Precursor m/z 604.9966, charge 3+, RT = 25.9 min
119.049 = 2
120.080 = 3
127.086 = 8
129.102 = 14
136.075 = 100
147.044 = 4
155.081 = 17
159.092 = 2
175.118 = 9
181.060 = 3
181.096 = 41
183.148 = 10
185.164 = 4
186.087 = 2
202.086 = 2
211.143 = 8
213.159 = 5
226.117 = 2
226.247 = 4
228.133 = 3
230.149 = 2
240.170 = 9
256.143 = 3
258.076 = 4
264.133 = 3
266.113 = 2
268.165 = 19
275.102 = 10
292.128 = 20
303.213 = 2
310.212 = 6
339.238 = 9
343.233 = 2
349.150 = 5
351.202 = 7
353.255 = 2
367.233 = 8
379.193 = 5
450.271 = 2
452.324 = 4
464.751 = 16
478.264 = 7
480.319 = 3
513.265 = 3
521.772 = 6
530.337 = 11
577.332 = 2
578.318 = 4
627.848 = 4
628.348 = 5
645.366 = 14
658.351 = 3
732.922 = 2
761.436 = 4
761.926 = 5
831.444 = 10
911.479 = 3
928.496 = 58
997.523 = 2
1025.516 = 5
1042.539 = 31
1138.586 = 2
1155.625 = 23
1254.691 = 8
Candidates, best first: {"YQGPIVLNPWDQVKR": "99%"}
PTMs: none
Elemental formula: C84H129N23O22
Theoretical neutral mass: 1811.9683 Da
Intensity explained: 74%
Cleavages seen: 11 of 14
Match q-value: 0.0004
Protein match: Alpha-S2-casein (CSN1S2, P02663)
Species: Bos taurus
Precursor neutral mass: 1811.968 Da
Termini: one end was not made by the enzyme
Fragment matches: 127.09 is GP-CO internal; 136.08 is immonium Y; 155.08 is GP internal; 159.09 is immonium W; 175.12 is y1; 183.15 is PI-CO internal; 185.16 is IV-CO internal; 186.09 is QG internal; 211.14 is PI internal; 213.16 is IV internal; 228.13 is LN internal; 264.13 is a2; 268.17 is GPI internal; 275.10 is b2-NH3; 292.13 is b2; 303.21 is y2; 310.21 is PIV internal; 349.15 is b3; 367.23 is GPIV internal; 464.75 is y7²⁺; 513.27 is y8-NH3²⁺; 521.77 is y8²⁺; 530.34 is y4; 578.32 is y9²⁺; 627.85 is y10²⁺; 628.35 is y10²⁺ 13C; 645.37 is y5; 658.35 is b6; 732.92 is y12²⁺; 831.44 is y6; 928.50 is y7; 1025.52 is y8-NH3; 1042.54 is y8; 1138.59 is y9-NH3; 1155.63 is y9; 1254.69 is y10

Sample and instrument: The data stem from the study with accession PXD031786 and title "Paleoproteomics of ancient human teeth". The origin of the sample is Homo sapiens. Sample conditions: material: ancient tooth. The protein sample was treated with trypsin for digestion. Acquired on Orbitrap Exploris 480.